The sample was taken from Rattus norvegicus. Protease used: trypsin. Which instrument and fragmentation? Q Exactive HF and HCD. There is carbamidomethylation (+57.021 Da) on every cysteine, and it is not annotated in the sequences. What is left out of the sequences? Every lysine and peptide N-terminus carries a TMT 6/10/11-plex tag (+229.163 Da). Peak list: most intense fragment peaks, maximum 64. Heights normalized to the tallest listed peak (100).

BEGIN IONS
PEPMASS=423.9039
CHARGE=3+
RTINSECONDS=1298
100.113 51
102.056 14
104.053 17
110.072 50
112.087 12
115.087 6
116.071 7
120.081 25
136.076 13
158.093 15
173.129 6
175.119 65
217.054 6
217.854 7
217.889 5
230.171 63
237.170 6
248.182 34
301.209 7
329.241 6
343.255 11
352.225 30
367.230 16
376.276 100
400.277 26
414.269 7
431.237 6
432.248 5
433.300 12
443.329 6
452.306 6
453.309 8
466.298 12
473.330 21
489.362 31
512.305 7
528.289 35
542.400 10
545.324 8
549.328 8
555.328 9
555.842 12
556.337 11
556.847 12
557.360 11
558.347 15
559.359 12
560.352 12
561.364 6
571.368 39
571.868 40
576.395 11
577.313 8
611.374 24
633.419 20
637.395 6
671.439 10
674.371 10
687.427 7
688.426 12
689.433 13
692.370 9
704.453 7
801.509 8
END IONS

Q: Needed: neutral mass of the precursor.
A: 1268.690 Da, obtained as 3 × (m/z − 1.00728).

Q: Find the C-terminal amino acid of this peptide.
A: Residue: arginine (R).

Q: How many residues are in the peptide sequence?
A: Its length is 9 residues.

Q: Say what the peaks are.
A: 104.05 imm M; 112.09 imm R-NH3; 158.09 y(1)-NH3; 175.12 y(1); 230.17 whole tag; 301.21 b(1); 400.28 b(2); 431.24 y(3); 528.29 y(4); 611.37 b(4)

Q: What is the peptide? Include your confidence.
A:
- AVPNMPQQR	98%

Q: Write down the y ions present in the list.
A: y1, y3 and y4.

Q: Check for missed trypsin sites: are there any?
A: Missed sites: 0.

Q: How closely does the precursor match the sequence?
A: The error is +2.9 ppm, given a calculated m/z of 423.9027.

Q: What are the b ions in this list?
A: b1, b2 and b4.